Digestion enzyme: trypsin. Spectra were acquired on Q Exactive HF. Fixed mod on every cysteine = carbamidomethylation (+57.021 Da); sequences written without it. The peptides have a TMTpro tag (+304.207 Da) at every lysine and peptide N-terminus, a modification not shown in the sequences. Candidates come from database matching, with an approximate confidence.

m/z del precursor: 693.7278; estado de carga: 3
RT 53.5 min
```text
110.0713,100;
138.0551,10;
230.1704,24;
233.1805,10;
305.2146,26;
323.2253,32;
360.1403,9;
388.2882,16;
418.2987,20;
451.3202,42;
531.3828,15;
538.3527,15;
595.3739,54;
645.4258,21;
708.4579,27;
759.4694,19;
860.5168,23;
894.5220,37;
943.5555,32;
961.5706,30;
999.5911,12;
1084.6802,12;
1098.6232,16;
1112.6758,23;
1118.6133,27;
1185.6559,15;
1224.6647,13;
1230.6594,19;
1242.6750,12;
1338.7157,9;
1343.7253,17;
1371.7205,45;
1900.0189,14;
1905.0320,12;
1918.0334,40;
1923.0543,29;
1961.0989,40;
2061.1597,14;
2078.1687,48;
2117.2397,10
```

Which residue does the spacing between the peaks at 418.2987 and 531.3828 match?
Subtraction gives 113.0841, which matches the residue mass of leucine or isoleucine (L/I) (113.0841).

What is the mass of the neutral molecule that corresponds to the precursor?
It comes to 2078.162 Da, via (m/z − 1.00728) × 3.

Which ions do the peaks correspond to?
110.0713 imm. H; 305.2146 tag ion; 418.2987 b_1; 451.3202 y_1; 531.3828 b_2; 538.3527 y_2; 595.3739 y_3; 645.4258 b_3; 708.4579 y_4; 759.4694 b_4; 860.5168 b_5; 894.5220 y_6; 943.5555 b_6-H2O; 961.5706 b_6; 1098.6232 b_7; 1118.6133 y_8; 1185.6559 b_8; 1224.6647 b_9-H2O; 1242.6750 b_9; 1343.7253 a_10; 1371.7205 b_10

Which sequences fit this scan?
LLNNTTHSGEIGSK (prob. 0.99)